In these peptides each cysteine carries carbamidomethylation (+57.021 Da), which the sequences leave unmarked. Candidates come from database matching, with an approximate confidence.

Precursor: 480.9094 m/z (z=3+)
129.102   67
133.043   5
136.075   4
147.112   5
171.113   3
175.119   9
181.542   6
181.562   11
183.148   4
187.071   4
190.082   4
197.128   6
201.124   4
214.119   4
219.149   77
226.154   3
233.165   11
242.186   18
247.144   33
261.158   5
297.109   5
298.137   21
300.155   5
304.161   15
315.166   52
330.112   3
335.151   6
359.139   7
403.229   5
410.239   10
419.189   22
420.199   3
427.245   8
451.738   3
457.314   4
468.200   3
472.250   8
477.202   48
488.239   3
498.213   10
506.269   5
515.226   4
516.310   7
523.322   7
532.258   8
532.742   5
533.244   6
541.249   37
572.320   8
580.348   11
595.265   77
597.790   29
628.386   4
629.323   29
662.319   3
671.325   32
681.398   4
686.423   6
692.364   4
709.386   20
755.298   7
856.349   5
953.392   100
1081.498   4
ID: VFIKPTCPYCR, almost certain
Modifications: only the fixed ones; Formula: C65H101N17O16S2; Theoretical neutral mass: 1439.7054 Da; Intensity explained: 59%; Bond coverage: 10 of 10; Cleavage: one end was not made by the enzyme
Peaks accounted for:
- 175.119: y1
- 335.151: y2
- 498.213: y3
- 595.265: y4
- 298.137: y4^2
- 755.298: y5
- 856.349: y6
- 953.392: y7
- 477.202: y7^2
- 1081.498: y8
- 541.249: y8^2
- 597.790: y9^2
- 671.325: y10^2
- 247.144: b2
- 686.423: b6
- 468.200: y7-H2O^2
- 662.319: y10-H2O^2
- 219.149: a2
- 226.154: internal-KP
- 233.165: internal-FI-CO
- 242.186: internal-IK
- 261.158: internal-FI
- 359.139: internal-PTC
- 133.043: imm C(cam)
- 136.075: imm Y

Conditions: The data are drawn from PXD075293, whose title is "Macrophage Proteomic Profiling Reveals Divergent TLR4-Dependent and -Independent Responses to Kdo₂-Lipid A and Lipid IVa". Sample organism: Mus musculus. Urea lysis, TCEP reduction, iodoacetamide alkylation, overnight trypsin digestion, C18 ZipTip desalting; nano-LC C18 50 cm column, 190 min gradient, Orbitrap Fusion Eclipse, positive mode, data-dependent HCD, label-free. Sample details: strain: immortalized bone-marrow-derived macrophages (iBMDM); material: cells; genotype: wild type; treatment: Pam3CSK4 priming then transfected Kdo2-lipid A (double stimulation); time: 6 h priming then 24 h transfection. Protease for the digest: trypsin. Fragment ions were generated by HCD.